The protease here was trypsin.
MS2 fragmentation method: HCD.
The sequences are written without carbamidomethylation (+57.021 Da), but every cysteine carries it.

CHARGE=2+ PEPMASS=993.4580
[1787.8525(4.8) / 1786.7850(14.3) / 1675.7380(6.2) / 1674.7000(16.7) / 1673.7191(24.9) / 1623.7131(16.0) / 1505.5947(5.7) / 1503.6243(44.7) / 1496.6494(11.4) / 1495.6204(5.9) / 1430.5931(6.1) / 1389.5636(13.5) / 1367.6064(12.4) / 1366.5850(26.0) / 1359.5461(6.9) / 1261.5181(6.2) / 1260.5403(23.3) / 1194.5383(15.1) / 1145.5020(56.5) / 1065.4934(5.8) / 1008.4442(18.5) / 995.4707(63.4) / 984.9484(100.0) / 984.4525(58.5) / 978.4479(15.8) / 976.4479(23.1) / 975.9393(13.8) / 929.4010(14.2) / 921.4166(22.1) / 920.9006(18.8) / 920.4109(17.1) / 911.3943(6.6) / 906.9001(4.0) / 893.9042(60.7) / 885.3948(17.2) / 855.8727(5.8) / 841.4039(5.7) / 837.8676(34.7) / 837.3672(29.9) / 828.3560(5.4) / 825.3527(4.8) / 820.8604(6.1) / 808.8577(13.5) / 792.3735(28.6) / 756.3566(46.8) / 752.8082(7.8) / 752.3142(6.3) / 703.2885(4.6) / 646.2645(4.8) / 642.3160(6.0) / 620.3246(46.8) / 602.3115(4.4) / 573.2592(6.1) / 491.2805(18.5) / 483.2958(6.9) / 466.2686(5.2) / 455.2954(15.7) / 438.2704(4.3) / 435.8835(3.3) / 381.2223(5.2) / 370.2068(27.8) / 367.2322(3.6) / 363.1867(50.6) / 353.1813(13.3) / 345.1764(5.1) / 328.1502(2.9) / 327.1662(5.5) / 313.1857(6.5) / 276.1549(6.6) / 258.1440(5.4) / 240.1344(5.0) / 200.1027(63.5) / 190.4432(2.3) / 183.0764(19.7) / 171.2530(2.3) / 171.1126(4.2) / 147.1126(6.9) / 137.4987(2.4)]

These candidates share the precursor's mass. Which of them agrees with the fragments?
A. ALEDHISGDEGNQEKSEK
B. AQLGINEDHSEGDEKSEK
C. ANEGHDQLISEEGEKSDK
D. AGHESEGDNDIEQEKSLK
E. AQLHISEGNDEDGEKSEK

B, that is, AQLGINEDHSEGDEKSEK. b and y ions matched: 10 for A, 32 for B, 8 for C, 3 for D and 20 for E.

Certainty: 99%
Labelled peaks: 147.1126 -> y1+, 171.1126 -> internal LG, 183.0764 -> b2-NH3+, 200.1027 -> b2+, 258.1440 -> y2-H2O+, 276.1549 -> y2+, 313.1857 -> b3+, 345.1764 -> y3-H2O+, 353.1813 -> b4-NH3+, 363.1867 -> y3+, 370.2068 -> b4+, 455.2954 -> a5+, 466.2686 -> b5-NH3+, 483.2958 -> b5+, 491.2805 -> y4+, 573.2592 -> y10++, 602.3115 -> y5-H2O+, 620.3246 -> y5+, 752.3142 -> y13++, 792.3735 -> y7+, 808.8577 -> y14++, 828.3560 -> y15-H2O++, 837.3672 -> y15++, 837.8676 -> y15++ M+1, 841.4039 -> b8+, 855.8727 -> b16++, 885.3948 -> y16-NH3++, 893.9042 -> y16++, 911.3943 -> b17-H2O++, 920.4109 -> b17++, 921.4166 -> y8+, 978.4479 -> b9+, 984.4525 -> prec-H2O++, 984.9484 -> prec-NH3++, 1008.4442 -> y9+, 1065.4934 -> b10+, 1145.5020 -> y10+, 1194.5383 -> b11+, 1260.5403 -> y11+, 1366.5850 -> b13+, 1389.5636 -> y12+, 1495.6204 -> b14+, 1503.6243 -> y13+, 1623.7131 -> b15+, 1673.7191 -> y15+, 1786.7850 -> y16+